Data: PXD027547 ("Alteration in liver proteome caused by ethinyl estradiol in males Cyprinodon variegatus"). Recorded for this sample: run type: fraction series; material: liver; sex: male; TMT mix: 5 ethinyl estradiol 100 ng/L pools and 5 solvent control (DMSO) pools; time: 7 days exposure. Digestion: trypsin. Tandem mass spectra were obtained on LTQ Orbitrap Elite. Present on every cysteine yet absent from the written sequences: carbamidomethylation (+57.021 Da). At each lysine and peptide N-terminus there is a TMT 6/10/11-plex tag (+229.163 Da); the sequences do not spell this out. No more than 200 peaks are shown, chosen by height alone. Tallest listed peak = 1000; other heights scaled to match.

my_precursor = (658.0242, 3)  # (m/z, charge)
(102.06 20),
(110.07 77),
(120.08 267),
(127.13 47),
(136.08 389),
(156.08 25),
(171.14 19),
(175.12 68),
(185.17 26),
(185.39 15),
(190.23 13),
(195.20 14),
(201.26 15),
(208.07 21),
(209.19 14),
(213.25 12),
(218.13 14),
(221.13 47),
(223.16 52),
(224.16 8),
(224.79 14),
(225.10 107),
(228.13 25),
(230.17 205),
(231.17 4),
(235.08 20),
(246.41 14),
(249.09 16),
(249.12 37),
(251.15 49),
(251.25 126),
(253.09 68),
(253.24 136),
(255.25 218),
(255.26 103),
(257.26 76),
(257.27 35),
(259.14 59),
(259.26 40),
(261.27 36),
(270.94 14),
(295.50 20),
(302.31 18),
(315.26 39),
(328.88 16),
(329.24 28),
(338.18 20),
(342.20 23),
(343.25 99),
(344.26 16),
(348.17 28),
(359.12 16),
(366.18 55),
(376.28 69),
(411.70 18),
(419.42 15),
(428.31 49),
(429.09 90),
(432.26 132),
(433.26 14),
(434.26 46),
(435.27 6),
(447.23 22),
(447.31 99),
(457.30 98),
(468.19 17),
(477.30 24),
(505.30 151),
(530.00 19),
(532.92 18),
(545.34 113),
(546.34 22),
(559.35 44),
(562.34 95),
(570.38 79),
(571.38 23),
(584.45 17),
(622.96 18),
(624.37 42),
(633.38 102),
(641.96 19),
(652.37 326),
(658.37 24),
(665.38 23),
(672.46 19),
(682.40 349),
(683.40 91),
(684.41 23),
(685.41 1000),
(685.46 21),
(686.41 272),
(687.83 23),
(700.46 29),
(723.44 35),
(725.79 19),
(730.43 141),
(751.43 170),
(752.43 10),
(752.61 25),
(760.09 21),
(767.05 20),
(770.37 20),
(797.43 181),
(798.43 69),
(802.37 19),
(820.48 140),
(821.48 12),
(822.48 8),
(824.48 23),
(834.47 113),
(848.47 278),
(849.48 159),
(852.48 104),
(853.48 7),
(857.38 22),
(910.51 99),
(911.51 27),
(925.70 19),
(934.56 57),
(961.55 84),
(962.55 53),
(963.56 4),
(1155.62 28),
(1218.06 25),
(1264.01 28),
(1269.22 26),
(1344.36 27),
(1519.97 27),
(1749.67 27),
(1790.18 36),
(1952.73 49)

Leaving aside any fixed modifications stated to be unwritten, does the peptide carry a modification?
None to report.

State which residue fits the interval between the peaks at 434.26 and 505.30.
The residue mass of alanine (A) is 71.04, which matches the gap of 71.04.

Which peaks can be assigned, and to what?
376.28: y1, 447.31: y2, 562.34: y3, 633.38: y4, 730.43: y5, 434.26: b2, 505.30: b3, 652.37: b4, 751.43: b5, 852.48: b6, 834.47: b6-H2O, 477.30: a3, 624.37: a4, 723.44: a5, 824.48: a6, 102.06: Imm-E, 120.08: Imm-F, 230.17: intact tag, 127.13: tag reporter, 231.17: intact tag 13C, 435.27: b2 13C, 752.43: b5 13C, 853.48: b6 13C

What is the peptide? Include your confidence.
{"GFAFVTFENPADAK": 0.99}

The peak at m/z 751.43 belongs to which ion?
At m/z 751.43 the ion is b5, which denotes the first 5 residues (GFAFV), charge 1+.

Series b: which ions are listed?
b2, b3, b4, b5 and b6.

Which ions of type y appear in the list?
y1, y2, y3, y4 and y5.